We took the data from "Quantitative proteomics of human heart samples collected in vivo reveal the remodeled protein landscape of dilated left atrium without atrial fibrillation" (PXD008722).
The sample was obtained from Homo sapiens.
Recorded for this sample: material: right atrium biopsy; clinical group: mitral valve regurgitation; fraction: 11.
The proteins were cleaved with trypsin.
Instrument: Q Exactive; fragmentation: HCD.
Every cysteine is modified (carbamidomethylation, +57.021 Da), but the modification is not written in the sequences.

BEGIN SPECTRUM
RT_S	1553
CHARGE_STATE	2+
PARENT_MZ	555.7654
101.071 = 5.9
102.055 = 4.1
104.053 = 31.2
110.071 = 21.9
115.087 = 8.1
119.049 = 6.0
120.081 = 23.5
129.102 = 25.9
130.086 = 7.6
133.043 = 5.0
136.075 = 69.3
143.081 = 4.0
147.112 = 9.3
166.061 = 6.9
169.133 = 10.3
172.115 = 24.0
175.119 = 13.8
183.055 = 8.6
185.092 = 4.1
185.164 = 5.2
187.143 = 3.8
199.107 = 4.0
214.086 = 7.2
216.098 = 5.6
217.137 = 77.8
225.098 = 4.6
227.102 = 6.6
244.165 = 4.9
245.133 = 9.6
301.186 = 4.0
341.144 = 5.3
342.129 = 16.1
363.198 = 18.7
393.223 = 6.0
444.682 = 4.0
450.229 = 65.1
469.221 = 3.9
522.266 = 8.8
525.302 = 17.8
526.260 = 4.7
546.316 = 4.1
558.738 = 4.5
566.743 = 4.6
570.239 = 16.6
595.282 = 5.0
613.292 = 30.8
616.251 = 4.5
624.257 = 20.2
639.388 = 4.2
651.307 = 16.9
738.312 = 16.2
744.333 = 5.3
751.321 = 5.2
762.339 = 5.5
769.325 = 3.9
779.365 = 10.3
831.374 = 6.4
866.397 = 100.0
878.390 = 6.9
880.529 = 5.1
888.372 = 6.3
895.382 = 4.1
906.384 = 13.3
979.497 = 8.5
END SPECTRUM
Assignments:
101.071: Q immonium
102.055: E immonium
104.053: M immonium
120.081: F immonium
175.119: y1
217.137: a2
245.133: b2
393.223: y3
522.266: y4
651.307: y5
762.339: y6-NH3
779.365: y6
866.397: y7
What it could be:
- MISQEEFAR: 0.99
PTMs: none
Precursor mass error: -1.2 ppm
Intensity explained: 36%
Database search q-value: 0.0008
From protein: Lysophospholipid acyltransferase LPCAT4 (LPCAT4, Q643R3)
Species: Homo sapiens
Observed mass: 1109.516 Da
Stretches of unproven order: M1-I2, F7-A8
Likely co-fragmented peptide: LMDHGQSHPEDIDMYSTRS, 4+, precursor 555.49. Ions: y3 363.198, y4 450.229, y5 613.292, y6 744.333, b7 769.325, b8 906.384